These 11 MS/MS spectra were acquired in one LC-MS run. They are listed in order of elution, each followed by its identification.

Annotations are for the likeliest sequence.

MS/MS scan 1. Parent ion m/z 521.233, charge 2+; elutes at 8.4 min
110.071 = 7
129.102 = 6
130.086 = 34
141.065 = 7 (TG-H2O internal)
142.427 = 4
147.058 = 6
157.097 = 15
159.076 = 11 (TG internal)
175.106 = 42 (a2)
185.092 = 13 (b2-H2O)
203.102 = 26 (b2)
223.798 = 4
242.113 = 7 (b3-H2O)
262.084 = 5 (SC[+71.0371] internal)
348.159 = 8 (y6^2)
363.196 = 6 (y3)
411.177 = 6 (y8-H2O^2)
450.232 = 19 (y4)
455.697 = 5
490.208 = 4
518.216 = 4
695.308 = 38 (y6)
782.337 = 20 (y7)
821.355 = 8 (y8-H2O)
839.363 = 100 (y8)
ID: TTGSC[+71.0371]ASTSR, very likely, 90%

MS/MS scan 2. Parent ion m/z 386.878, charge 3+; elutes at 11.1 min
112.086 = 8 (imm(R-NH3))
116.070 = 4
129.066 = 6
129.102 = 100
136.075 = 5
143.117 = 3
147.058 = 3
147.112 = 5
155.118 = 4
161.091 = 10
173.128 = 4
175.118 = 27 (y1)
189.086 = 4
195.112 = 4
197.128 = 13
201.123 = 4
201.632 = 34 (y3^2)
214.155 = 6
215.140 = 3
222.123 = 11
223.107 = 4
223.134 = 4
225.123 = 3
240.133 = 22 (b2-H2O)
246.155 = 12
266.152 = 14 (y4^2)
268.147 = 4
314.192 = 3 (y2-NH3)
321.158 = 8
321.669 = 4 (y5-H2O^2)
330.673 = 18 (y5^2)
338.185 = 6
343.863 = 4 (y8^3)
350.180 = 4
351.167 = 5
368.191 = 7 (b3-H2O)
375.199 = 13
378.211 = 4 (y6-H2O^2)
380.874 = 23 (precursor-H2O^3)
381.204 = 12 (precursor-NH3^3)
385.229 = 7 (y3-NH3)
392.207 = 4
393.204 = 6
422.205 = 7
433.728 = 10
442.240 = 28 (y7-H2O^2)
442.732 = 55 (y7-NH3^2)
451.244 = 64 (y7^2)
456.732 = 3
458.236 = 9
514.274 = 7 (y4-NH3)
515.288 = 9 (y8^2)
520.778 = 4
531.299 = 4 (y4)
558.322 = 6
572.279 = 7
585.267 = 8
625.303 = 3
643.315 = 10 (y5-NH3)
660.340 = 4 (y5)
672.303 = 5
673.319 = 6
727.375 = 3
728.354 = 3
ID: EKQLEEARR, near certain, 99%
Chemical formula: C47H83N17O17 | Bonds covered: 6 of 8

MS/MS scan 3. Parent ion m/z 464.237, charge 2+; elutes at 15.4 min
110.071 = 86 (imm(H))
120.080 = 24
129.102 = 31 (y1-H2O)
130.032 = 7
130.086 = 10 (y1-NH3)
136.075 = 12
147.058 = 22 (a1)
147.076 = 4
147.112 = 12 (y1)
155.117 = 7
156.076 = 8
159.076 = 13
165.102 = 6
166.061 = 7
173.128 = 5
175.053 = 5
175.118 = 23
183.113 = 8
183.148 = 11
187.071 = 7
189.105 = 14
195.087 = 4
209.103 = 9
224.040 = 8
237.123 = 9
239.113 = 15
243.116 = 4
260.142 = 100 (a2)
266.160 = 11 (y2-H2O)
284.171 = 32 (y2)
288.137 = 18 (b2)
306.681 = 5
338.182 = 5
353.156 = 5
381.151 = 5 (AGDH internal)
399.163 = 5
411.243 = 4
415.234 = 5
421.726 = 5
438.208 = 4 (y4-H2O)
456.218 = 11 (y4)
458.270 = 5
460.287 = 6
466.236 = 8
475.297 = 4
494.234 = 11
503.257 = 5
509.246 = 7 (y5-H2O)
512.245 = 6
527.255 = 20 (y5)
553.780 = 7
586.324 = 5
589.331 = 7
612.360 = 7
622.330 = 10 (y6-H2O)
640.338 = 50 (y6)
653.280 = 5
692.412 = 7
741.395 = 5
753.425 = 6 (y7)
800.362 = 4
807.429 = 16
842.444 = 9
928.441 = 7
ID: C[+71.0371]ILAGDHK, very likely, 90%

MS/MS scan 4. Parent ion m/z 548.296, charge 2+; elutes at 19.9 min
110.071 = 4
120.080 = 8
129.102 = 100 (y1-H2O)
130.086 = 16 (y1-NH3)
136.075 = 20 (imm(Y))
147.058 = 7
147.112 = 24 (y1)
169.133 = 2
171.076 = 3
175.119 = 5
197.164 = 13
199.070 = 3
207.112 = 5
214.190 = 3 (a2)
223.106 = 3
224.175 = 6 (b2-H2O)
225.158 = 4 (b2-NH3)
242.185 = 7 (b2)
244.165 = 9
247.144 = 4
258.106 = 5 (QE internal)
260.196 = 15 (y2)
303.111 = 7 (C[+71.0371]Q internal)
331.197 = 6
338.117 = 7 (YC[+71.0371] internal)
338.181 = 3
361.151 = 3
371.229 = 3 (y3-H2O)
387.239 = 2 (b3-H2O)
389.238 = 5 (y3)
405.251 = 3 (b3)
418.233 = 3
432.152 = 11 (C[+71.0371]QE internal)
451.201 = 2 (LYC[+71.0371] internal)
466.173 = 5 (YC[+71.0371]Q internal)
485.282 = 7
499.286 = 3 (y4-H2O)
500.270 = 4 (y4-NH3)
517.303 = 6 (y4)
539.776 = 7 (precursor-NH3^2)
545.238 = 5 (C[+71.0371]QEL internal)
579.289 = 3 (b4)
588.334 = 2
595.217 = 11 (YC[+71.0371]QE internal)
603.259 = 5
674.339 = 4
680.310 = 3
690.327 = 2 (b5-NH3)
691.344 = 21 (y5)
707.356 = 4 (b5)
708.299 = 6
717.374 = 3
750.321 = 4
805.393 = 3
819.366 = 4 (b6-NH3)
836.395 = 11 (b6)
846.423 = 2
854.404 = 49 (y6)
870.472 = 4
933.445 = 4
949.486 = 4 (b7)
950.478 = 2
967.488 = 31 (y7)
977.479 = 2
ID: KLYC[+71.0371]QELK, very likely, 90%

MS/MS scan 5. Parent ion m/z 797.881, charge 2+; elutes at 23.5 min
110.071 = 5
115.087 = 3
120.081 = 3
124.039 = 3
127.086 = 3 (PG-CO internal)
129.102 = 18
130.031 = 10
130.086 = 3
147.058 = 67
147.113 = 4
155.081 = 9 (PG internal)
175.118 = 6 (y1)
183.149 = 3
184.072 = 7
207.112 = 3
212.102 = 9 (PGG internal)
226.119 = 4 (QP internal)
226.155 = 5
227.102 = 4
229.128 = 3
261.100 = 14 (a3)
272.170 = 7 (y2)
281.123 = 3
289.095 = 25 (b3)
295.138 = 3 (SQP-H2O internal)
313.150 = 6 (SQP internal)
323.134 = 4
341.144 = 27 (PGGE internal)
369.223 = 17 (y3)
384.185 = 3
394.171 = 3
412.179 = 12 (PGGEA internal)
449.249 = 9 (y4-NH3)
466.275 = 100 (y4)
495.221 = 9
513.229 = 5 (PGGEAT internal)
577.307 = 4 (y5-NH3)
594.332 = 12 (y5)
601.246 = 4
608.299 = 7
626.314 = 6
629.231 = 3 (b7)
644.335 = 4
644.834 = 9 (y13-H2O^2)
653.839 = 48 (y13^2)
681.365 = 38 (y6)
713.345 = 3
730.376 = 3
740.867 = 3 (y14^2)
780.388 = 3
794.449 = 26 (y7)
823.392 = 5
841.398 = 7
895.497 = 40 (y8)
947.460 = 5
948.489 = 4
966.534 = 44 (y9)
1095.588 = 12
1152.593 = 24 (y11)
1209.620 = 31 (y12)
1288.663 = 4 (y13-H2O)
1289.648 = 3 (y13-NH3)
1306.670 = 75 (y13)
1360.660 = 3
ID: GGC[+71.0371]PGGEATLSQPPPR, very likely, 90%

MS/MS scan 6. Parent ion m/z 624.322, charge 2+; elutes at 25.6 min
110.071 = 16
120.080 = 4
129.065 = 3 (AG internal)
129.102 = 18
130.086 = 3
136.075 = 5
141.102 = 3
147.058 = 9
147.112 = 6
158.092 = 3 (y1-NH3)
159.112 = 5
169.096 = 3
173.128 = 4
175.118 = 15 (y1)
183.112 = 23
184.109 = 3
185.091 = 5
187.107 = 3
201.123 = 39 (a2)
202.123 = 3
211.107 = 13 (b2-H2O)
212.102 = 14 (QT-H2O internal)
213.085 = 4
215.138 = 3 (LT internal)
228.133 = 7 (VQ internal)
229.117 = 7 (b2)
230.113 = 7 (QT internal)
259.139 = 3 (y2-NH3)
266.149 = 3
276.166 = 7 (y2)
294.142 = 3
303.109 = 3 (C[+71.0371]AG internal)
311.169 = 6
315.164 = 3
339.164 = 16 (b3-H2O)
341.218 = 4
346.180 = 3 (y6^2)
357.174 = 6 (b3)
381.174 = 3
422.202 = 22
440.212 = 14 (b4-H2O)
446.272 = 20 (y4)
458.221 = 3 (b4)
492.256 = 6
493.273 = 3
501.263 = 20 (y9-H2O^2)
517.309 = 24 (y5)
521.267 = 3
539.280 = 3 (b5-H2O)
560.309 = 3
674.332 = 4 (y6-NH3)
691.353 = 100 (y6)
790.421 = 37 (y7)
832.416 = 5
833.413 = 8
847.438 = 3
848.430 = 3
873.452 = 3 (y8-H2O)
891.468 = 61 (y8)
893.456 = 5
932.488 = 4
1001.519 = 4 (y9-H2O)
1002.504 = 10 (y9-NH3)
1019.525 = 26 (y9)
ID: EVQTVC[+71.0371]AGLTR, very likely, 90%

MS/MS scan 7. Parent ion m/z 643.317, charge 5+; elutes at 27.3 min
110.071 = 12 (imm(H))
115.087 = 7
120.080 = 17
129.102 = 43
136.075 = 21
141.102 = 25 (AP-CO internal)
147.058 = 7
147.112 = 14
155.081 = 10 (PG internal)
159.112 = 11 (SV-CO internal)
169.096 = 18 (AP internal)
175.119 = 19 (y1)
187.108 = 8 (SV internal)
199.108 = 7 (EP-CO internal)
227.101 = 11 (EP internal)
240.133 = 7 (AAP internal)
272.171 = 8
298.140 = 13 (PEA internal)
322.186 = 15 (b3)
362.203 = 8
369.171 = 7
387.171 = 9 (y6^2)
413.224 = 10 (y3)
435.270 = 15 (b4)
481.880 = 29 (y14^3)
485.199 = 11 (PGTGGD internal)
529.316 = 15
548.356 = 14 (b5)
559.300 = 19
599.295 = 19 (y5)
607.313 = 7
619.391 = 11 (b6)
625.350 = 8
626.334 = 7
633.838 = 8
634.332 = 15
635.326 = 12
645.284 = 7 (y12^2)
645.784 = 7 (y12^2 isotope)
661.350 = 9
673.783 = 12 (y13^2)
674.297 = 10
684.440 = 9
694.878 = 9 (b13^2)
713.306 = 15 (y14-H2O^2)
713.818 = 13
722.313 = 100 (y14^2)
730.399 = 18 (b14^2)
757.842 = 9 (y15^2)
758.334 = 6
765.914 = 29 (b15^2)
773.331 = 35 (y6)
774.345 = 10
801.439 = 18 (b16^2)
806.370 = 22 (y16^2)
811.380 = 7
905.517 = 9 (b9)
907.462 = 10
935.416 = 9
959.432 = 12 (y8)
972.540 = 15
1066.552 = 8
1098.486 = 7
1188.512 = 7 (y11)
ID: LAHLLASAQKEPEAAAPAPGTGGDSVC[+71.0371]GETHR, very likely, 90%

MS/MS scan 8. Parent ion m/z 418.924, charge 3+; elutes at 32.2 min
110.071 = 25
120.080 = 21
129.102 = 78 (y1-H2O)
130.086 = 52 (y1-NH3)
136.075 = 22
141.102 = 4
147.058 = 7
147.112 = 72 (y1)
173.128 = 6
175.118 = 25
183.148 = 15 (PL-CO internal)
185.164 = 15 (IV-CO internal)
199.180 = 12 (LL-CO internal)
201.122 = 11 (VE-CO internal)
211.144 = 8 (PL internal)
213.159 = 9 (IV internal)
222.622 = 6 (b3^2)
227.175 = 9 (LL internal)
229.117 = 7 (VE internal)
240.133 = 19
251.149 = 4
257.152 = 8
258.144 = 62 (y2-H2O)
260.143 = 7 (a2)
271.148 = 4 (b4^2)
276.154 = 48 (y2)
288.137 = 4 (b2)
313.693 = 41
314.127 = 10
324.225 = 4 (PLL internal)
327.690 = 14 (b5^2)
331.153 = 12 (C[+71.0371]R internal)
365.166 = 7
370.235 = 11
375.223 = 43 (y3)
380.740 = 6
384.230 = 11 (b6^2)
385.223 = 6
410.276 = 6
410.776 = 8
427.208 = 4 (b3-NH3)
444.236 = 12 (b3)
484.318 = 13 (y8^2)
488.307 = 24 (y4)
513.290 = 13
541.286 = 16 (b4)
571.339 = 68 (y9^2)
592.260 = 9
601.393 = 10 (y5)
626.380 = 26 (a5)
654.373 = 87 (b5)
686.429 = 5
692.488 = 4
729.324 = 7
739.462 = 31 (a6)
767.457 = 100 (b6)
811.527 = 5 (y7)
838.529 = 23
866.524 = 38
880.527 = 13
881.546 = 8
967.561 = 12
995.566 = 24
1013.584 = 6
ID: IC[+71.0371]RPLLIVEK, very likely, 90%

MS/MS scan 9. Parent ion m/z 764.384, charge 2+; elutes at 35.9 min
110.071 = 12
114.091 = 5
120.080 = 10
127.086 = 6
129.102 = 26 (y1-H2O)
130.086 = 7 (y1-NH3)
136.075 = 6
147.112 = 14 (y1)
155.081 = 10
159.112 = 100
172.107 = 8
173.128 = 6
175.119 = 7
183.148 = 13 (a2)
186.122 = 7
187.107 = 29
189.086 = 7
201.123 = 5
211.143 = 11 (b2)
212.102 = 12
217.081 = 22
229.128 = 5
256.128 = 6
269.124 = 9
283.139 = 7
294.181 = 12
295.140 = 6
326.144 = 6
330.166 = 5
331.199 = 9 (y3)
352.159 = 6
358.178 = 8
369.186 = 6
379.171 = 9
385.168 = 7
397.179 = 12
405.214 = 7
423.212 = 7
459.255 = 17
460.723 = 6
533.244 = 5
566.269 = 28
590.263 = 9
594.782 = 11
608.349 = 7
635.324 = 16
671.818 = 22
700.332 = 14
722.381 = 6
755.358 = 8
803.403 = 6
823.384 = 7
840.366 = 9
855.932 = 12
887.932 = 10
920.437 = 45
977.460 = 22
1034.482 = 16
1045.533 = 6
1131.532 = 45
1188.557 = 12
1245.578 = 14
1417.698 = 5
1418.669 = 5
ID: LPLWQQAC[+71.0371]ADPSK, very likely, 90%

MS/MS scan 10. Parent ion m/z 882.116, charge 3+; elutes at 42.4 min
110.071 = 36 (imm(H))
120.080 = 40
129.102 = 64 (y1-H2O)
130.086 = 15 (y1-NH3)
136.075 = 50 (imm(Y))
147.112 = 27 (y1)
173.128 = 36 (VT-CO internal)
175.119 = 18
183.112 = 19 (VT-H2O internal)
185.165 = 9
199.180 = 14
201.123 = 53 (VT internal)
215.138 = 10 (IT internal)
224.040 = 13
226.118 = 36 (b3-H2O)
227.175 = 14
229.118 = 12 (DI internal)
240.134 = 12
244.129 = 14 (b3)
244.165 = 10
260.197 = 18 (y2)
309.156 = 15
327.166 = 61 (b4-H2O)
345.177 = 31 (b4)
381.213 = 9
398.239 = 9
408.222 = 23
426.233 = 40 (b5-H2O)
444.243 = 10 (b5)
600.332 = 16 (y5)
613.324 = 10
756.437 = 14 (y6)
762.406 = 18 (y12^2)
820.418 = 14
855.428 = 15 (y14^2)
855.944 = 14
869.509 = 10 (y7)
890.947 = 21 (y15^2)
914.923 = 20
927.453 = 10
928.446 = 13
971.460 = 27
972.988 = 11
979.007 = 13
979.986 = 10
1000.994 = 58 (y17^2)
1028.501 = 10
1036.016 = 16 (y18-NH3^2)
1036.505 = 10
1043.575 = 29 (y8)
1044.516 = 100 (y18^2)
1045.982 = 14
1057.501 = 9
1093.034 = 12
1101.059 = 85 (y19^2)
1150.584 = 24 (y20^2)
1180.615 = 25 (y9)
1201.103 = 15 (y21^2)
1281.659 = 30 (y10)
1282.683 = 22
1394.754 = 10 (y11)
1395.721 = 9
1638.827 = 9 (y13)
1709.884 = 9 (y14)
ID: GSVTVLSGYAADEITHC[+71.0371]IRPQDIK, very likely, 90%

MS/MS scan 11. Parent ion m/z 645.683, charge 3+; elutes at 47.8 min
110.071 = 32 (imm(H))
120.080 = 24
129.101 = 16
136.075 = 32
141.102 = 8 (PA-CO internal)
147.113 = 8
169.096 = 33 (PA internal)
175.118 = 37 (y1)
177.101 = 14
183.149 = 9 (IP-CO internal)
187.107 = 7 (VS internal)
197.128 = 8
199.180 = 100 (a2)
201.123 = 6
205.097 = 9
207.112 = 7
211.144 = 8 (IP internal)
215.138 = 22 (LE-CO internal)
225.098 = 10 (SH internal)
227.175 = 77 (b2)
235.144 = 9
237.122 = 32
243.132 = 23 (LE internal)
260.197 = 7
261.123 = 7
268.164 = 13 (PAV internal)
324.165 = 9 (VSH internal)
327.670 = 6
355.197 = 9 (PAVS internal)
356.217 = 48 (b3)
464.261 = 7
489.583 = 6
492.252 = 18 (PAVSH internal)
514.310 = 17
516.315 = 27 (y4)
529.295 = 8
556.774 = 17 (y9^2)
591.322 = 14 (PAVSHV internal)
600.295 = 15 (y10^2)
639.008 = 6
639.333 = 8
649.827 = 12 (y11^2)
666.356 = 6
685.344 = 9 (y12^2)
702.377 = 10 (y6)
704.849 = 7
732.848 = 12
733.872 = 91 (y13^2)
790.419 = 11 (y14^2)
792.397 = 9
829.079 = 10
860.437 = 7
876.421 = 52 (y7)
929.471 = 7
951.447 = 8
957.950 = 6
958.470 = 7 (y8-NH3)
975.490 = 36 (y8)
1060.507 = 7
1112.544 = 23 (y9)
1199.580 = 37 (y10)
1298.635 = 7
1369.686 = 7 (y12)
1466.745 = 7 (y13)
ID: LLEIPAVSHVC[+71.0371]ADLLDR, very likely, 90%

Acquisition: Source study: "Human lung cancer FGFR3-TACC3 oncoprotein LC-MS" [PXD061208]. organism=Homo sapiens. The study looks for interaction partners that may mediate oncogenesis driven by the FGFR3-TACC3 fusion in lung cancer. FLAG immunoprecipitates from A549 cells expressing FGFR3 or one of two FGFR3-TACC3 fusion variants (FTS, FTL) were analysed by label-free quantitative proteomics. Sample details: strain: A549; material: cell lysate immunoprecipitate; genotype: FGFR3 overexpression; extract: anti-FLAG immunoprecipitation. The digestion used trypsin. Instrument: Orbitrap Exploris 480; fragmentation: HCD.